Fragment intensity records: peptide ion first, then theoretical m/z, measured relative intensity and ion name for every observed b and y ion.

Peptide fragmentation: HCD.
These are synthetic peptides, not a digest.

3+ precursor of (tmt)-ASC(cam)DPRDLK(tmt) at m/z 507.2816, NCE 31
• 429.274=100% [y5 2+]
• 489.360=1% [y2]
• 604.387=2% [y3]
• 663.297=39% [b4]

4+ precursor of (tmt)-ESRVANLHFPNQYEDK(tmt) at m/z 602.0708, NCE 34
• 301.677=3% [b3 2+]
• 359.213=3% [b1]
• 376.276=26% [y1]
• 379.551=10% [b8 3+]
• 428.573=7% [b9 3+]
• 443.751=4% [b6 2+]
• 460.924=2% [b10 3+]
• 491.303=32% [y2]
• 498.939=19% [b11 3+]
• 500.293=19% [b7 2+]
• 541.625=25% [b12 3+]
• 561.785=9% [y7 2+]
• 568.822=100% [b8 2+]
• 595.979=3% [b13 3+]
• 602.346=42% [b3]
• 620.345=45% [y3]
• 635.319=2% [y8 2+]
• 638.994=2% [b14 3+]
• 642.357=56% [b9 2+]
• 747.904=14% [b11 2+]
• 783.409=19% [y4]
• 811.934=6% [b12 2+]
• 893.465=1% [b13 2+]
• 911.467=3% [y5]
• 999.578=2% [b7]
• 1025.510=2% [y6]
• 1122.563=1% [y7]

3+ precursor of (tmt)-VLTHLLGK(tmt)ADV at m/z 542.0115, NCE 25
• 340.718=91% [b4 2+]
• 397.260=100% [b5 2+]
• 416.260=11% [y6 2+]
• 453.802=52% [b6 2+]
• 472.803=21% [y7 2+]
• 482.313=7% [b7 2+]
• 541.332=5% [y8 2+]
• 543.370=25% [b3]
• 661.408=6% [y4]
• 680.429=37% [b4]
• 718.430=66% [y5]
• 793.513=4% [b5]
• 831.514=55% [y6]
• 944.598=11% [y7]